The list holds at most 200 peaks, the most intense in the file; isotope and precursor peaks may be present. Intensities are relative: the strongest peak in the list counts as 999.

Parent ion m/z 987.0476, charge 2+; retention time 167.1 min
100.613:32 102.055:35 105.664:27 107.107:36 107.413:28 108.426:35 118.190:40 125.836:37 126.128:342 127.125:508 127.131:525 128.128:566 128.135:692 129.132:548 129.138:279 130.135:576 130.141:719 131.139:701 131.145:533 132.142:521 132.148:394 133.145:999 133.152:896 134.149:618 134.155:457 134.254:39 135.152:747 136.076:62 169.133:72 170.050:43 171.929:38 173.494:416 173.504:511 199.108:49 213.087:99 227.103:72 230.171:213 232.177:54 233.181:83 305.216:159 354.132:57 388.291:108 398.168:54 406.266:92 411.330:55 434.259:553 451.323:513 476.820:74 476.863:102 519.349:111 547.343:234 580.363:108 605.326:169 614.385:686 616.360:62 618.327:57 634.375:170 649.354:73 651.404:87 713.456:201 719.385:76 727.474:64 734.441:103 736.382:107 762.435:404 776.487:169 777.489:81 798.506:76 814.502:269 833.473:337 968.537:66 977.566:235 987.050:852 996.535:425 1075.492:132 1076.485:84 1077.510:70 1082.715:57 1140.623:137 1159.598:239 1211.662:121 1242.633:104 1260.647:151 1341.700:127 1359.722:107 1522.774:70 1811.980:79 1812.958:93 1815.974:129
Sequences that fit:
#1 [+304.2071]-EISQAYYTVYK[+304.2071] | high, 99%
Modifications: a TMTpro tag on the N-terminus and a TMTpro tag on K11 | Calculated monoisotopic mass: 1972.0803 Da | Matched intensity: 81% | Backbone bonds with an ion: 10 of 10 | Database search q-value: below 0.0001 | Organism: Mus musculus
Peak identities:
  102.055 immonium E
  126.128 reporter ion
  127.125 reporter ion
  127.131 reporter ion
  128.128 reporter ion
  128.135 reporter ion
  129.132 reporter ion
  129.138 reporter ion
  130.135 reporter ion
  130.141 reporter ion
  131.139 reporter ion
  131.145 reporter ion
  132.142 reporter ion
  132.148 reporter ion
  133.145 reporter ion
  133.152 reporter ion
  134.149 reporter ion
  134.155 reporter ion
  135.152 reporter ion
  136.076 immonium Y
  305.216 whole tag
  406.266 a1
  434.259 b1
  451.323 y1
  519.349 a2
  547.343 b2
  614.385 y2
  616.360 b3-18
  634.375 b3
  713.456 y3
  734.441 a4
  762.435 b4
  814.502 y4
  833.473 b5
  968.537 a6
  977.566 y5
  987.050 parent^2
  996.535 b6
  1140.623 y6
  1159.598 b7
  1211.662 y7
  1242.633 b8-18
  1260.647 b8
  1341.700 b9-18
  1359.722 b9
  1522.774 b10
Likely interfering peptide: [+304.2071]-GSAESPDEGITTTEGEGEC[+57.0215]EQTPEELEPVEK[+304.2071], 4+, precursor 986.47. Ions: y2 580.363, b4 649.354, b5 736.382, y4 776.487, b8 1077.510

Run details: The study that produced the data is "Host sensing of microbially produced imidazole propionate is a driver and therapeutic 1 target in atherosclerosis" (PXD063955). The sample originates from Mus musculus. The study tests whether the microbial metabolite imidazole propionate (ImP) drives atherosclerosis through the imidazoline-1 receptor in myeloid cells. Mouse bone marrow-derived macrophages and embryonic fibroblasts were treated in vitro with or without ImP (10 µM), with or without the receptor antagonist AGN192403, for 3 h, then analysed by proteomics and phosphoproteomics. Proteins were proteolysed with trypsin. Acquisition details: instrument Orbitrap Fusion, fragmentation HCD.